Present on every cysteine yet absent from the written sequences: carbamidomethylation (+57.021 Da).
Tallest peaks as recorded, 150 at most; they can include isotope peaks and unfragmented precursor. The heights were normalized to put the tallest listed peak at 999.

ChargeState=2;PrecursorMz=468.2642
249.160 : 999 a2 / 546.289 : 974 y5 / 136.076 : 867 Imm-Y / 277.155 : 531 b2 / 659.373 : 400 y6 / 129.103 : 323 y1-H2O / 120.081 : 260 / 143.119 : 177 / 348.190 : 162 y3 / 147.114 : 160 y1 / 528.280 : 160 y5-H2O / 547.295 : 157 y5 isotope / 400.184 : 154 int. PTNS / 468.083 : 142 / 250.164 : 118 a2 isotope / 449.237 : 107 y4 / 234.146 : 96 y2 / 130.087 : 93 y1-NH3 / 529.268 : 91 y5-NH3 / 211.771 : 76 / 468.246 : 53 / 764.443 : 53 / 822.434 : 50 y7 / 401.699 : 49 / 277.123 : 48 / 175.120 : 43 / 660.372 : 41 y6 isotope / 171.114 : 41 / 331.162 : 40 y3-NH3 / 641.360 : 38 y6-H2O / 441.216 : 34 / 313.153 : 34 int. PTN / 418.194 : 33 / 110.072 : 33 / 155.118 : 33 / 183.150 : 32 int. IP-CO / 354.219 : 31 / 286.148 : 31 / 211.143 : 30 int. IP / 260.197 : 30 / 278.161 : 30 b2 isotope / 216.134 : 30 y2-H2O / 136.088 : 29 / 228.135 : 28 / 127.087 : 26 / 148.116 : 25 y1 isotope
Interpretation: IYIPTNSK - very high, 99%
Modifications: none; Mass error: +1.6 ppm; Cleavages seen: 7 of 7; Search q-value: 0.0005; Protein's organism: Clostridioides difficile; Observed mass: 934.514 Da; Order not shown by the fragments: none

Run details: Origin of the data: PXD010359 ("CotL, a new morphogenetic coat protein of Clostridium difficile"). Derived from Clostridioides difficile 630. Cleaved with trypsin. How were the spectra acquired? On Q Exactive HF, using HCD.